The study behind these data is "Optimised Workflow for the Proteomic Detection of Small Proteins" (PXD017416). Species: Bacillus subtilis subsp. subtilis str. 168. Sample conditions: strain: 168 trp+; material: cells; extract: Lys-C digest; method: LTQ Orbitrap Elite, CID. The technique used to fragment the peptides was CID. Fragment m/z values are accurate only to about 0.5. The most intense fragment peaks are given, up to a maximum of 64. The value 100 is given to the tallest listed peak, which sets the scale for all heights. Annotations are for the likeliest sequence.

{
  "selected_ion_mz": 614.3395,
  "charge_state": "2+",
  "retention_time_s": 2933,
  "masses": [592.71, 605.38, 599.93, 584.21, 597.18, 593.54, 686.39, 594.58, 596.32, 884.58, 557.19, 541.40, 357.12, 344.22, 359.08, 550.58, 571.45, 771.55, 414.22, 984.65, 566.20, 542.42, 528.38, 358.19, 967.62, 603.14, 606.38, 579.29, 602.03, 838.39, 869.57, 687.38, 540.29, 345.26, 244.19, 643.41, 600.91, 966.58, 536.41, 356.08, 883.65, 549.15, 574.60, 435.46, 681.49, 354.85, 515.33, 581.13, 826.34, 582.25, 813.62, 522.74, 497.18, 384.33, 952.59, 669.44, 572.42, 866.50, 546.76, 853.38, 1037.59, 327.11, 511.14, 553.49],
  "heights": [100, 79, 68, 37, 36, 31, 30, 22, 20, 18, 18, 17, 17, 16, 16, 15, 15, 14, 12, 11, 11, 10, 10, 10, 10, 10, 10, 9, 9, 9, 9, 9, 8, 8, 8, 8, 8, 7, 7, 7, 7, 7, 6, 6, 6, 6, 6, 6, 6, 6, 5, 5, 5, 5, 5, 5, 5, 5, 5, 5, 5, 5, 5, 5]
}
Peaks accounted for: no assignments
Proposed peptides: unknown